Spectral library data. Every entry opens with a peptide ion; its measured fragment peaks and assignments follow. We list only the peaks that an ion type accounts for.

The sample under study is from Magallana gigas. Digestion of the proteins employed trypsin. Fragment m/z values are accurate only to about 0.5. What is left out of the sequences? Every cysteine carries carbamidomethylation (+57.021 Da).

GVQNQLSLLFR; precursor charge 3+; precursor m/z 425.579
157.1 10 "b2",
274.7 9 "y4²⁺",
318.2 12 "y5²⁺",
320.8 25 "b6²⁺",
322.3 27 "y2",
364.3 33 "b7²⁺",
411.8 66 "b8-H2O²⁺",
435.3 58 "y3",
477.2 100 "b9²⁺",
527.3 16 "b5",
548.4 32 "y4",
549.3 9 "y4 13C",
551.0 69 "b10²⁺",
559.9 51 "y9²⁺",
635.4 56 "y5",
636.4 14 "y5 13C",
640.3 10 "b6"
Reliability: almost certain, 99%

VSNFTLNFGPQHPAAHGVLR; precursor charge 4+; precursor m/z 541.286
187.1 7 "b2",
395.1 16 "y11³⁺",
414.0 14 "y12³⁺",
448.1 8 "b4",
463.2 12 "y13³⁺",
501.0 30 "y14³⁺",
572.6 67 "y16³⁺",
592.0 29 "y11²⁺",
620.5 36 "y12²⁺",
621.4 42 "y17³⁺",
634.4 9 "y6-H2O or a6",
659.6 100 "y18³⁺",
688.6 50 "y19³⁺",
694.1 21 "y13²⁺",
751.1 24 "y14²⁺",
807.6 11 "y15²⁺",
858.1 15 "y16²⁺"
Reliability: almost certain, 99%

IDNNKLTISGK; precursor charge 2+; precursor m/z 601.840
204.2 4 "y2",
291.2 17 "y3",
404.3 9 "y4",
430.9 5 "y8²⁺",
457.3 4 "b4",
487.9 100 "y9²⁺",
505.3 23 "y5",
506.3 4 "y5 13C",
545.4 57 "y10²⁺",
568.4 6 "b5-NH3",
593.1 89 "p-H2O²⁺",
593.8 17 "p-NH3²⁺",
618.4 34 "y6",
619.4 9 "y6 13C",
698.4 7 "b6",
746.6 13 "y7",
747.6 5 "y7 13C",
799.5 6 "b7",
860.5 10 "y8",
894.5 5 "b8-H2O",
912.5 11 "b8",
913.5 4 "b8 13C",
974.6 5 "y9",
999.5 5 "b9",
1056.6 4 "b10"
Reliability: almost certain, 99%

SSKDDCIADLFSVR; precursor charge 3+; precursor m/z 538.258
361.3 34 "y3",
403.9 27 "b7²⁺",
439.3 29 "b8²⁺",
496.8 41 "b9²⁺",
508.3 100 "y4",
509.4 16 "y4 13C",
553.4 56 "b10²⁺",
617.8 15 "b11-H2O²⁺",
621.4 15 "y5",
626.9 36 "b11²⁺",
670.5 16 "b12²⁺",
693.3 17 "b6",
694.3 9 "b6 13C",
719.7 8 "b13²⁺ or y12²⁺",
736.4 41 "y6",
737.5 13 "y6 13C",
806.4 15 "b7",
807.5 28 "y7",
992.4 15 "b9"
Reliability: almost certain, 99%